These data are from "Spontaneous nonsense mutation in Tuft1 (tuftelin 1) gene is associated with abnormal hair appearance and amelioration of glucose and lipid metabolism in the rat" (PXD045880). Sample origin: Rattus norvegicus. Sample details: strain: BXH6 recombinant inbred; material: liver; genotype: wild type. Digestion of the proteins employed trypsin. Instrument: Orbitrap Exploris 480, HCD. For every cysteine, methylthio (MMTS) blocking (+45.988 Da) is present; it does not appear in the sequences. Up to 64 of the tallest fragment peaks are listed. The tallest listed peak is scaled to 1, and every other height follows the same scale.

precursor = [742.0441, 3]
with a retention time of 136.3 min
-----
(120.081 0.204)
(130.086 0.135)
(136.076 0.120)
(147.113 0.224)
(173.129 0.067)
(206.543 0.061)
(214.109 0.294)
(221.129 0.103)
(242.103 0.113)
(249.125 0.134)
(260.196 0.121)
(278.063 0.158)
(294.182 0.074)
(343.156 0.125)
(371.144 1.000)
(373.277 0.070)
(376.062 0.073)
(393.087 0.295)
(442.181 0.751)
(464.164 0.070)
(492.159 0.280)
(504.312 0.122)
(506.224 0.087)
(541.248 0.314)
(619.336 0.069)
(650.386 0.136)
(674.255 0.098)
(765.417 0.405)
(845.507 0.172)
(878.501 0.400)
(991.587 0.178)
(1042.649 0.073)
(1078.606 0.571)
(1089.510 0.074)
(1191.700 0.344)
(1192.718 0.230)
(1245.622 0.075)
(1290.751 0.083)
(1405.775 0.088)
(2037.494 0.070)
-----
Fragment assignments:
m/z 147.113: y1
m/z 260.196: y2
m/z 373.277: y3
m/z 650.386: y5
m/z 765.417: y6
m/z 878.501: y7
m/z 991.587: y8
m/z 1078.606: y9
m/z 1191.700: y10
m/z 1290.751: y11
m/z 1405.775: y12
m/z 130.086: y1-NH3
m/z 393.087: int(CQD)
m/z 492.159: int(VCQD)
m/z 506.224: int(LDNY)
m/z 136.076: Imm-Y
Best match: ELEAVCQDVLSLLDNYLIK 0.99
Modified residues: only the fixed ones | Elemental formula: C98H162N22O32S2 | Calculated mass: 2223.1167 Da | Precursor error: -2.8 ppm | Explained intensity: 44% | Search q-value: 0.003 | Taxon: Rattus norvegicus | Order not fixed by the main ion series: E1-Q7, N15-Y16